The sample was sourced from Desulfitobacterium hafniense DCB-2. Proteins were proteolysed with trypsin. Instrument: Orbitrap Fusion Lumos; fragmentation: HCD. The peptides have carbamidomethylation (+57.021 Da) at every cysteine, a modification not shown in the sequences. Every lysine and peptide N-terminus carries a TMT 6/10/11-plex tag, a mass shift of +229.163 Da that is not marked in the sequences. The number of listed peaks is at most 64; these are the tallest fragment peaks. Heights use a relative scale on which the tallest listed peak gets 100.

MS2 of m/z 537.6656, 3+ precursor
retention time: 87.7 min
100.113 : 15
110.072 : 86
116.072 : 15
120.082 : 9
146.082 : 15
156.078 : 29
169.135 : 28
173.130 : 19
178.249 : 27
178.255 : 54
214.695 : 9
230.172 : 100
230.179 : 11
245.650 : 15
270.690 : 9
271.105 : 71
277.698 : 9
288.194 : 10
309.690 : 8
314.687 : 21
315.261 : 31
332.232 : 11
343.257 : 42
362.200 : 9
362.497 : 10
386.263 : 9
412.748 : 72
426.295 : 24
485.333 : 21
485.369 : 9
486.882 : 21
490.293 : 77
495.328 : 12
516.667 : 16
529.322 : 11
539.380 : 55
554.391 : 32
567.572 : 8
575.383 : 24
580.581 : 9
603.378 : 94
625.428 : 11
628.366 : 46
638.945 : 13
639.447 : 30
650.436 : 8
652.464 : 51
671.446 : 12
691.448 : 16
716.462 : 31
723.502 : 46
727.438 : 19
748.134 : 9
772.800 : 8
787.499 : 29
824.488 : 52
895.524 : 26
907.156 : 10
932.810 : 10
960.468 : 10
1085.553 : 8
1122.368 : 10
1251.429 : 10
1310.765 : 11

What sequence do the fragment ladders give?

A neutral mass of 1609.975 Da follows from the precursor at m/z 537.6656 with charge 3+.

Reading the y ions from the C-terminus, with water plus a proton (19.018) as the start:
y2 271.105: +252.087 = tentatively D + H, order unknown
y3 628.366: +357.261 = K(+229.16)
y4 727.438: +99.072 = V
y5 824.488: +97.050 = P
y6 895.524: +71.036 = A
MH+ - last y ion: 715.46 = tentatively E + K(+229.16), after taking off the terminal +229.16, order unknown

b series, read from the N-terminus, starting from a proton (1.007):
b1 343.257: +342.250 = L/I with the terminal +229.16
b2 490.293: +147.036 = M(+15.99)
b3 603.378: +113.085 = L/I
b4 716.462: +113.084 = L/I
b5 787.499: +71.037 = A

So far the sequence reads LM[Oxidation]LLAPVK[252.087 Da], with masses in place of the unread parts. I and L are not distinguished.

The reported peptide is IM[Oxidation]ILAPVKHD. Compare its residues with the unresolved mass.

Gap 252.087 -> HD (252.086)
Total: 1609.963 Da calculated, 1609.975 Da from the precursor.

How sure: almost certain, 99%
Peak assignments: 230.172 [whole tag], 603.378 [b3], 110.072 [imm(H)], 490.293 [b2], 412.748 [y5 2+], 271.105 [y2], 539.380 [b3-CH4SO], 824.488 [y5], 652.464 [b4-CH4SO], 723.502 [b5-CH4SO], 628.366 [y3], 343.257 [b1], 554.391 [int(PVK)], 716.462 [b4], 315.261 [a1], 787.499 [b5], 895.524 [y6], 575.383 [a3], 426.295 [b2-CH4SO], 314.687 [y3 2+], 727.438 [y4], 691.448 [int(PVKH)], 495.328 [int(KH)], 625.428 [int(APVK)]